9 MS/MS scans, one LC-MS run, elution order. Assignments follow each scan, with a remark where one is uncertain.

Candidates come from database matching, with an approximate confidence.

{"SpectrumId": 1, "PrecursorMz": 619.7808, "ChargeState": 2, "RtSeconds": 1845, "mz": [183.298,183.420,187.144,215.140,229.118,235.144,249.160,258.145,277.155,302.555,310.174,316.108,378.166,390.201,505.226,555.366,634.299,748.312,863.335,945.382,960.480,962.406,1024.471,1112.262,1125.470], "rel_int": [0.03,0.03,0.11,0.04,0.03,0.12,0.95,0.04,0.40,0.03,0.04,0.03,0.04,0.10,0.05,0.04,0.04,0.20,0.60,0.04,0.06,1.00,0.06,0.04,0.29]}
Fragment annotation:
390.201: y3
505.226: y4
748.312: y6
863.335: y7
962.406: y8
1125.470: y9
277.155: b2
258.145: y2-H2O
249.160: a2
378.166: internal YVD
Candidate sequences: {"IYVDENDNEK": "99%"}
Theoretical neutral mass: 1237.5463 Da
Bonds covered: 6 of 9
Peptide ends: one end was not made by the enzyme
Residues the ladder does not order: E5-N6, N8-K10

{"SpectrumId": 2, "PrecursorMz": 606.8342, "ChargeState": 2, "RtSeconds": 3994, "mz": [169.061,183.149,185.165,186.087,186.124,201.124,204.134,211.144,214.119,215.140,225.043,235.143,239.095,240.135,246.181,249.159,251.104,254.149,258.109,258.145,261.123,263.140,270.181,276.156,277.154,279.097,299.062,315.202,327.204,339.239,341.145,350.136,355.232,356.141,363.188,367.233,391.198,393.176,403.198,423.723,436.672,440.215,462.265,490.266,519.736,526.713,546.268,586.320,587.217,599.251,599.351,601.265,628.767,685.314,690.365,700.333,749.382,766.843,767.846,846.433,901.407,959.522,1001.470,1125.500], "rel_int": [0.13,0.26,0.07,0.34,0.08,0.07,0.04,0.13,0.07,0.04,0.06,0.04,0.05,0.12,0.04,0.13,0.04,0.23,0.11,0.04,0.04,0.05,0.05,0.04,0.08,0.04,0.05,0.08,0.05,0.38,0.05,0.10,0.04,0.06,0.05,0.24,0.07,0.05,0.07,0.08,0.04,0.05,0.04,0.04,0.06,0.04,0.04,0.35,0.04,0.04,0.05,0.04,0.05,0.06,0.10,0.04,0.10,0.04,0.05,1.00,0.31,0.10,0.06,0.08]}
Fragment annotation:
246.181: y2
586.320: y5
749.382: y6
846.433: y7
423.723: y7²⁺
959.522: y8
254.149: b2
367.233: b3
339.239: a3
341.145: internal PEN
440.215: internal PENV
601.265: internal PYPEN
700.333: internal PYPENV
Candidate sequences: {"K[+27.9949]PIPYPENVK": "60%", "[+27.9949]-KPIPYPENVK": "25%"}

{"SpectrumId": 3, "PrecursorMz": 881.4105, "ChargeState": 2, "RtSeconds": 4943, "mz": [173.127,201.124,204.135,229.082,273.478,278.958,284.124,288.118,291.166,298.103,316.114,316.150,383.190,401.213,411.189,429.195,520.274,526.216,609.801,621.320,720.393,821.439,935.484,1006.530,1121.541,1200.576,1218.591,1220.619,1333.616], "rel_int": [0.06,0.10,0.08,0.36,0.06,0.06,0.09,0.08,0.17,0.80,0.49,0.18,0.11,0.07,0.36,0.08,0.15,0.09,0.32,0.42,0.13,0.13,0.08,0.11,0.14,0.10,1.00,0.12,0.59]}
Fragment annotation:
204.135: y2
291.166: y3
520.274: y5
621.320: y6
720.393: y7
821.439: y8
935.484: y9
1006.530: y10
1121.541: y11
1218.591: y12
609.801: y12²⁺
1333.616: y13
229.082: b2
316.114: b3
429.195: b4
401.213: y4-H2O
1200.576: y12-H2O
298.103: b3-H2O
411.189: b4-H2O
526.216: b5-H2O
288.118: a3
173.127: internal SI-CO
201.124: internal SI
284.124: internal PDA
316.150: internal SID
Candidate sequences: {"[+27.9949]-AESIDPDANTVTTQSGK": "85%"}
Theoretical neutral mass: 1760.8065 Da
Bonds covered: 13 of 16
Residues the ladder does not order: A1-E2, T13-Q14, G16-K17

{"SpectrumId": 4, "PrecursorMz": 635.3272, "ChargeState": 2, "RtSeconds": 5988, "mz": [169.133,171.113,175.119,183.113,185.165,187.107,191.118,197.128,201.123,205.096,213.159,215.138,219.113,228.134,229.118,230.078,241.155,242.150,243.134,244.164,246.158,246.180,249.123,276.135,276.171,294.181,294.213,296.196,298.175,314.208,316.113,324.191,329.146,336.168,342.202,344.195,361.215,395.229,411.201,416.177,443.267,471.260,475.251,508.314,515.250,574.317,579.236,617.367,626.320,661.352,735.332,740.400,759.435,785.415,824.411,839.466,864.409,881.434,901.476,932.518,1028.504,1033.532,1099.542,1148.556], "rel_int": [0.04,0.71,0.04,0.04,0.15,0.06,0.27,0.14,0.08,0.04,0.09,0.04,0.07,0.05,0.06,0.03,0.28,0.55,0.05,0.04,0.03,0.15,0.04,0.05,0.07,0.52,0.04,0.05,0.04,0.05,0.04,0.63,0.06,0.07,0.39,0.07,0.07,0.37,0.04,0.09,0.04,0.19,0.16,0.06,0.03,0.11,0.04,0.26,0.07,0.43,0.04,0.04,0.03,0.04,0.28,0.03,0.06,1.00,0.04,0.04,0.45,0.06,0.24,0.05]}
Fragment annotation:
246.180: y2
475.251: y4
574.317: y5
661.352: y6
824.411: y7
881.434: y8
1028.504: y9
1099.542: y10
171.113: b2
242.150: b3
864.409: y8-NH3
626.320: precursor-H2O²⁺
187.107: internal SV
191.118: internal AF-CO
205.096: internal FG
219.113: internal AF
230.078: internal ND
276.135: internal AFG
329.146: internal VND
416.177: internal SVND
Candidate sequences: {"GLAFGYSVNDVK": "99%"}
Theoretical neutral mass: 1268.6401 Da
Bonds covered: 8 of 11
Peptide ends: one end was not made by the enzyme
Residues the ladder does not order: G1-L2, N9-D10, V11-K12

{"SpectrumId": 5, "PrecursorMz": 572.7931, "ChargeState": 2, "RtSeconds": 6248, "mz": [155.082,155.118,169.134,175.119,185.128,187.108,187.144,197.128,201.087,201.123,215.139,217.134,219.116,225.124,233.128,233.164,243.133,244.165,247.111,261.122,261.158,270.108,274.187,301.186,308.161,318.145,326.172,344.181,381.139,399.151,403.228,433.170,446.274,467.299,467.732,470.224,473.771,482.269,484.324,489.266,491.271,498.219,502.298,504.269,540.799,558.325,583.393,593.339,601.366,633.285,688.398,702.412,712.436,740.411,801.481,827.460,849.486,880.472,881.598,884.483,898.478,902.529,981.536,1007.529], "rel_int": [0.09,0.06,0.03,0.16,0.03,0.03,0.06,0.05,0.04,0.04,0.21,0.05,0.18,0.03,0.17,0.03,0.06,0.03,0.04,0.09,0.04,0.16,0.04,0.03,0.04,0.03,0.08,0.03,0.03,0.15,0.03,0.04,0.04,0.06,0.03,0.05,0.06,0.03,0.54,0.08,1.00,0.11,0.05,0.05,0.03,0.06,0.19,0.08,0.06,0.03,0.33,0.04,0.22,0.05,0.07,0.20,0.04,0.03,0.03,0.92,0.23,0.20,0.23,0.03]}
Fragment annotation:
175.119: y1
446.274: y4
593.339: y5
740.411: y6
898.478: y8
247.111: b2
880.472: y8-H2O
219.116: a2
540.799: precursor-CH4SO²⁺
Candidate sequences: {"M[+15.9949]VGTFFGITR": "70%"}

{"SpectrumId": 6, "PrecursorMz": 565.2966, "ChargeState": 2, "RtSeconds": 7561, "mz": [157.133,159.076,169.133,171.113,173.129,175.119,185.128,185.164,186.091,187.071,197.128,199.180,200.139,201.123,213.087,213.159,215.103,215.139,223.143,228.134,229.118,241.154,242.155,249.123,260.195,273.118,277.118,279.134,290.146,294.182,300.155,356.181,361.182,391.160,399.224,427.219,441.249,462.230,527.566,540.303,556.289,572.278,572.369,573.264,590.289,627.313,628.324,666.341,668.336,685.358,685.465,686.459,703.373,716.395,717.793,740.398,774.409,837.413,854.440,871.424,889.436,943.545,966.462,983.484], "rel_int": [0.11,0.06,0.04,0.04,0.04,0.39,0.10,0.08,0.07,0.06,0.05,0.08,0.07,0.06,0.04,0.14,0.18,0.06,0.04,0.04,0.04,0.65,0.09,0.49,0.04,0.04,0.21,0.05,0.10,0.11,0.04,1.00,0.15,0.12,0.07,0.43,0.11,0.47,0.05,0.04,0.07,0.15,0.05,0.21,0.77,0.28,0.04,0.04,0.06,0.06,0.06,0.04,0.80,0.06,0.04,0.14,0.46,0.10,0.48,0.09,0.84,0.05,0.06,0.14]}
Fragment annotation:
175.119: y1
290.146: y2
361.182: y3
462.230: y4
590.289: y5
703.373: y6
774.409: y7
889.436: y8
241.154: b2
356.181: b3
427.219: b4
540.303: b5
273.118: y2-NH3
572.278: y5-H2O
573.264: y5-NH3
685.358: y6-H2O
871.424: y8-H2O
223.143: b2-H2O
213.159: a2
399.224: a4
556.289: precursor-H2O²⁺
157.133: internal AL-CO
159.076: internal DA-CO
185.128: internal AL
187.071: internal DA
215.103: internal VD
300.155: internal DAL
Candidate sequences: {"[+27.9949]-LVDALQTADR": "85%"}
Theoretical neutral mass: 1128.5775 Da
Bonds covered: 8 of 9
Residues the ladder does not order: L1-V2

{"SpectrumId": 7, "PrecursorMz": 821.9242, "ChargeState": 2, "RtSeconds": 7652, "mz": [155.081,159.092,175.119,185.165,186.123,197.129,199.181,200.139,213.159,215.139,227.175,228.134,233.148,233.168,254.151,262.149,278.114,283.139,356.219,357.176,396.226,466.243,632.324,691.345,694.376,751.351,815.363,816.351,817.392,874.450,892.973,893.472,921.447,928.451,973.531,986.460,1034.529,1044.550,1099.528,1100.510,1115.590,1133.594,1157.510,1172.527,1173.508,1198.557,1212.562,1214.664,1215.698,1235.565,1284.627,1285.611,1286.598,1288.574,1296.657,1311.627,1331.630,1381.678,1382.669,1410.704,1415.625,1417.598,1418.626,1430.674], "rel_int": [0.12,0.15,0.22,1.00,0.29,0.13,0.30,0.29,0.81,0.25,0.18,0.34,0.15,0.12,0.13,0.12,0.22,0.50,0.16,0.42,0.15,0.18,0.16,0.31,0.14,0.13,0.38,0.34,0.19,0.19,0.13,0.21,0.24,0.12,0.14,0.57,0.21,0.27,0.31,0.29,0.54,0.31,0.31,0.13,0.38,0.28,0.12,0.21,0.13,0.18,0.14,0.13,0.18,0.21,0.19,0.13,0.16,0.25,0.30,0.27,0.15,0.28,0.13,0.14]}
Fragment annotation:
175.119: y1
466.243: y3
986.460: y7
1284.627: y10
1381.678: y11
691.345: y11²⁺
1044.550: b9-NH3
233.168: a2
Candidate sequences: {"LFPGQIYELDYQR with an M+1 precursor": "75%"}

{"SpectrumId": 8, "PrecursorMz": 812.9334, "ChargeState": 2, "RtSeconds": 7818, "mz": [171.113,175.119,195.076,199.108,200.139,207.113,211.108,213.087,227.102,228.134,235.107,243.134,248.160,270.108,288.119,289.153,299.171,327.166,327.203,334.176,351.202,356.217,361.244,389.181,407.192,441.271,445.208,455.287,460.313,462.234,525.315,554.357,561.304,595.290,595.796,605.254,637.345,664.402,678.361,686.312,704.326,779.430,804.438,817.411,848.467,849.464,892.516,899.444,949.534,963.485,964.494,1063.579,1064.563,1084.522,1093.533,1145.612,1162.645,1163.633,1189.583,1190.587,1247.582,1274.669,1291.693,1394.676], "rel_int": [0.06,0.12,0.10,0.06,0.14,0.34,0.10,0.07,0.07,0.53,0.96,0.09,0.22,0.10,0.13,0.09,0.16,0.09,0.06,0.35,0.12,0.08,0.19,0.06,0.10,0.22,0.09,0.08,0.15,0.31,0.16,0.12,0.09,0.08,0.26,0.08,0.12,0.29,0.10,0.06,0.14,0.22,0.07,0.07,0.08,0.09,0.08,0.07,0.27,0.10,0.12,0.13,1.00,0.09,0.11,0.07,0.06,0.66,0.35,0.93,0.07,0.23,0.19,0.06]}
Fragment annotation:
248.160: y2
361.244: y3
460.313: y4
664.402: y6
779.430: y7
892.516: y8
949.534: y9
1064.563: y10
1163.633: y11
1291.693: y12
235.107: b2
334.176: b3
462.234: b4
561.304: b5
1145.612: y11-H2O
1274.669: y12-NH3
637.345: y12-H2O²⁺
445.208: b4-NH3
1247.582: b12-NH3
207.113: a2
171.113: internal AV
200.139: internal VQ-CO
228.134: internal VQ
299.171: internal AVQ
327.203: internal VQV
Candidate sequences: {"YAVQVN[+0.9840]GLDGFVITK": "99%"}
Theoretical neutral mass: 1623.8508 Da
Bonds covered: 11 of 14
Residues the ladder does not order: Y1-A2, G10-F11, T14-K15

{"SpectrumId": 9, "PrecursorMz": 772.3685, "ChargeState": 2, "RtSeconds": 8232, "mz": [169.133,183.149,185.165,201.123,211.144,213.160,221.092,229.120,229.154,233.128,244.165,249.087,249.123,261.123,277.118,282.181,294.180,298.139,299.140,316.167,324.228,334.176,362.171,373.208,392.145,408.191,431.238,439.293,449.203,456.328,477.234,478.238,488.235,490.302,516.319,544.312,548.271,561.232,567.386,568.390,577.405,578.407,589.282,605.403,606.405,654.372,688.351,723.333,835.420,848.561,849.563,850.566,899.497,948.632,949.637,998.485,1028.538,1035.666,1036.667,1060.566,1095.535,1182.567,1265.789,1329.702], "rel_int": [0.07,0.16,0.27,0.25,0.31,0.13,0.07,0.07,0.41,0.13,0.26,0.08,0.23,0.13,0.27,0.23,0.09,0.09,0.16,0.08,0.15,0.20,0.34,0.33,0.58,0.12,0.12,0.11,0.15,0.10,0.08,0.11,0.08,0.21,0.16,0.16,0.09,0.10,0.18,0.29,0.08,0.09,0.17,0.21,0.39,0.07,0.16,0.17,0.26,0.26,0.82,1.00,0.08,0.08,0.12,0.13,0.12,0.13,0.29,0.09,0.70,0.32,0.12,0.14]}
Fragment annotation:
373.208: y3
488.235: y4
589.282: y5
688.351: y6
835.420: y7
998.485: y8
1095.535: y9
548.271: y9²⁺
1182.567: y10
249.087: b2
362.171: b3
449.203: b4
221.092: a2
334.176: a3
408.191: internal PYF
723.333: internal PYFVTD
Candidate sequences: {"[+27.9949]-GYLSPYFVTDPEK": "80%"}

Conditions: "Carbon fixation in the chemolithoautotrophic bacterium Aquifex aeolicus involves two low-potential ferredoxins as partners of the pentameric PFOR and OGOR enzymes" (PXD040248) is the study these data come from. The sample material stems from Aquifex aeolicus. The sample: strain: VF5; material: cells; medium: SME mineral medium with thiosulfate under H2/CO2; time: late exponential phase; extract: total protein extract (5% SDS), S-Trap digestion. Digestion was done with trypsin. The instrument in this experiment was Q Exactive; ions were fragmented by HCD.